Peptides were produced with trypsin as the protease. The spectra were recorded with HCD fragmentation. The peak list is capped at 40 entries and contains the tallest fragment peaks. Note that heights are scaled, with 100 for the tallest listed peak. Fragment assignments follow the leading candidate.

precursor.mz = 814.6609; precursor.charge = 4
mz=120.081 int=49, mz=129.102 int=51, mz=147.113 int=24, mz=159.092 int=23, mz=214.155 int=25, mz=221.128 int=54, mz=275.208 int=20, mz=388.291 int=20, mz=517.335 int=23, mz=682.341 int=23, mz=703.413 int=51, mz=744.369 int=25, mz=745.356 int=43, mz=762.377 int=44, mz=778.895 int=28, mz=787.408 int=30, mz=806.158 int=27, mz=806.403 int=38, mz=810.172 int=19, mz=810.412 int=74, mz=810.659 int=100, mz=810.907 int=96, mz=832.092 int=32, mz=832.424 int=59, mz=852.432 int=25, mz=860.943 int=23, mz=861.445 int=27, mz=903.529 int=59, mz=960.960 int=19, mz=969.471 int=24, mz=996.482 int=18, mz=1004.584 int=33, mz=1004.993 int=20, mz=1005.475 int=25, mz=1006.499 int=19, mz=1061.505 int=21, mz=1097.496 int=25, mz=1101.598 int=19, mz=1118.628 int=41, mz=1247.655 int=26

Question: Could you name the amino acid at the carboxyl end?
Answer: Lysine, i.e. K.

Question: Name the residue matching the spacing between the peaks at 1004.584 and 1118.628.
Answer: For a gap of 114.044, the match is asparagine (N), with residue mass 114.043.

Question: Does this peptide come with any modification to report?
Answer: Yes. Modification entry: carbamidomethylation on C15.

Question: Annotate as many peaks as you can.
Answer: [(120.081, "Imm-F"), (129.102, "y1-H2O"), (147.113, "y1"), (159.092, "Imm-W"), (214.155, "a2"), (275.208, "y2"), (388.291, "y3"), (517.335, "y4"), (682.341, "b11²⁺"), (703.413, "y5"), (744.369, "b6-H2O"), (745.356, "b6-NH3"), (762.377, "b6"), (778.895, "b13-NH3²⁺"), (787.408, "b13²⁺"), (810.412, "precursor-NH3⁴⁺"), (810.659, "precursor-NH3⁴⁺ M+1"), (810.907, "precursor-NH3⁴⁺ M+2"), (832.092, "y21³⁺"), (832.424, "y21³⁺ M+1"), (852.432, "b14-NH3²⁺"), (860.943, "b14²⁺"), (861.445, "b14²⁺ M+1"), (903.529, "y7"), (960.960, "b16-NH3²⁺"), (969.471, "b16²⁺"), (996.482, "b17-NH3²⁺"), (1004.584, "y8"), (1004.993, "b17²⁺"), (1006.499, "b8"), (1101.598, "y9-NH3"), (1118.628, "y9"), (1247.655, "y10")]

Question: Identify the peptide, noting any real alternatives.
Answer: {"QLNKYDPFSRNPLFC[Carbamidomethyl]GAENTSLWELKK": "99%"}

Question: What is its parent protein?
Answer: CCAAT/enhancer-binding protein zeta (CEBPZ, Q03701), residues 692 to 718.

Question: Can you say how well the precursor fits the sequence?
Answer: Referenced to the computed m/z of 814.6618, the error is -1.2 ppm.

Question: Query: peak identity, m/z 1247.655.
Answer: Ion y10 is the peak at m/z 1247.655: the last 10 residues (ENTSLWELKK), charge 1+.